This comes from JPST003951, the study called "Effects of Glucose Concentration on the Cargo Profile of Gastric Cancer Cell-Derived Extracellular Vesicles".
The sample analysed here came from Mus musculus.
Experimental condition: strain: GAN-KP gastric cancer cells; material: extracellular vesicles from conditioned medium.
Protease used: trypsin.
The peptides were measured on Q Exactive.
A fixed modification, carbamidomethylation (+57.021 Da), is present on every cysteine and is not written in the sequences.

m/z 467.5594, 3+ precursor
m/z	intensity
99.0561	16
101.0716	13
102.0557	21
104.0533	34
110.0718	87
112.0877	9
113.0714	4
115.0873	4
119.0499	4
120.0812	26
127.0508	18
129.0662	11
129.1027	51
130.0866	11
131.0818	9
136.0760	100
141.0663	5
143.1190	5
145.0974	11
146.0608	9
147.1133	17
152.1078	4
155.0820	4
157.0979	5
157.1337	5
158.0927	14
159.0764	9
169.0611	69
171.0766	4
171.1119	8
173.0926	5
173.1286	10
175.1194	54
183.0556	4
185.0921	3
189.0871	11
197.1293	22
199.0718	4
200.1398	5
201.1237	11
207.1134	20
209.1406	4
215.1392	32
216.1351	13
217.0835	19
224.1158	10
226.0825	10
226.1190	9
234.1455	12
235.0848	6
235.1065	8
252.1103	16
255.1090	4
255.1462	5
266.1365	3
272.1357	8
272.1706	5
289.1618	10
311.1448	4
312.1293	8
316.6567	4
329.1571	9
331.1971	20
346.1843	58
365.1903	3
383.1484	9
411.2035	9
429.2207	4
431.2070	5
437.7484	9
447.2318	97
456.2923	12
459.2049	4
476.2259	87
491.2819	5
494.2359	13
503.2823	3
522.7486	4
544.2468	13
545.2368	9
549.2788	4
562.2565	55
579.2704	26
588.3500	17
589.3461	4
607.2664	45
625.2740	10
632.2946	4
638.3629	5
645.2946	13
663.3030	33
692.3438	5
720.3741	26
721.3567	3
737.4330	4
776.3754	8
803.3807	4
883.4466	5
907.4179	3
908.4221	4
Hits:
* ELNHMLTDTGNR [secure]
Calculated mass: 1399.6514 Da
Explained intensity: 53%
Taxon: Mus musculus
Residues whose order the peaks leave open: E1-N3
Marked peaks: {"a1+": 102.06, "M immonium": 104.05, "H immonium": 110.07, "R-NH3 immonium": 112.09, "int TG-CO": 131.08, "int TG-H2O": 141.07, "y1-NH3+": 158.09, "int TG": 159.08, "y1+": 175.12, "int TD-CO": 189.09, "int TD-H2O": 199.07, "a2+": 215.14, "int TD": 217.08, "y4++": 224.12, "int NH": 252.11, "y2-NH3+": 272.14, "y2+": 289.16, "y3-NH3+": 329.16, "y3+": 346.18, "int LNH": 365.19, "int NHM": 383.15, "b7-H2O++": 411.20, "y4-H2O+": 429.22, "y4+": 447.23, "b4-H2O+": 476.23, "b4+": 494.24, "y9++": 522.75, "y5-H2O+": 544.25, "y5-NH3+": 545.24, "y5+": 562.26, "b5-H2O+": 607.27, "b5+": 625.27, "y6-H2O+": 645.29, "y6+": 663.30, "y7+": 776.38, "y8+": 907.42, "y8+ isotope": 908.42}